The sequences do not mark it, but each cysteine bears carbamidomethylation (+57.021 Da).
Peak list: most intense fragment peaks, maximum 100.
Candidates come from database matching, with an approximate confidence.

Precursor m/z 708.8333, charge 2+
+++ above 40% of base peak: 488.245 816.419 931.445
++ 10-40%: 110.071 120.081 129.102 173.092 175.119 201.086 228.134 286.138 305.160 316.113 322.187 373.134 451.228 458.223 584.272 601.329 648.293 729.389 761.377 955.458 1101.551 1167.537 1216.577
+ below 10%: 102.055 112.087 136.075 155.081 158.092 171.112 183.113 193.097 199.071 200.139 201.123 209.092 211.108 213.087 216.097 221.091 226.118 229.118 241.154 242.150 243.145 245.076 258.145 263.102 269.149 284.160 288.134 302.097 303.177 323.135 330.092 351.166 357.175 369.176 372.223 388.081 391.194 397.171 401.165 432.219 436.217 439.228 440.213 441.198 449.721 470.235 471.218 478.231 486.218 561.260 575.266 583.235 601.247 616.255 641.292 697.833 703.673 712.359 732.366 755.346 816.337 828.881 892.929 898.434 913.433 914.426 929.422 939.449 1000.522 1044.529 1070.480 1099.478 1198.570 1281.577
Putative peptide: AEDGLDSQLPSER (confidence 0.99)
Modifications: none; Calculated mass: 1415.6529 Da; Error: -0.6 ppm; Explained intensity: 57%; Backbone bonds with an ion: 10 of 12; Order not fixed by the main ion series: A1-E2, S11-E12
Matched peaks:
m/z 175.12: y1
m/z 391.19: y3
m/z 488.25: y4
m/z 601.33: y5
m/z 729.39: y6
m/z 816.42: y7
m/z 931.45: y8
m/z 1044.53: y9
m/z 1101.55: y10
m/z 1216.58: y11
m/z 201.09: b2
m/z 316.11: b3
m/z 373.13: b4
m/z 486.22: b5
m/z 601.25: b6
m/z 816.34: b8
m/z 929.42: b9
m/z 158.09: y1-NH3
m/z 470.24: y4-H2O
m/z 471.22: y4-NH3
m/z 712.36: y6-NH3
m/z 913.43: y8-H2O
m/z 914.43: y8-NH3
m/z 1198.57: y11-H2O
m/z 583.24: b6-H2O
m/z 173.09: a2
m/z 458.22: a5
m/z 171.11: internal GL
m/z 201.12: internal LD-CO
m/z 216.10: internal SQ
m/z 229.12: internal LD
m/z 242.15: internal QL
m/z 245.08: internal ED
m/z 286.14: internal DGL
m/z 302.10: internal EDG
m/z 401.17: internal DGLD
m/z 102.06: imm. E
m/z 112.09: imm. R-NH3

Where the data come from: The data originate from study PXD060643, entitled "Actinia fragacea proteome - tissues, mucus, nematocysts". Taxon: Actinia fragacea. Enzyme used for proteolysis: trypsin. Acquired on Q Exactive HF.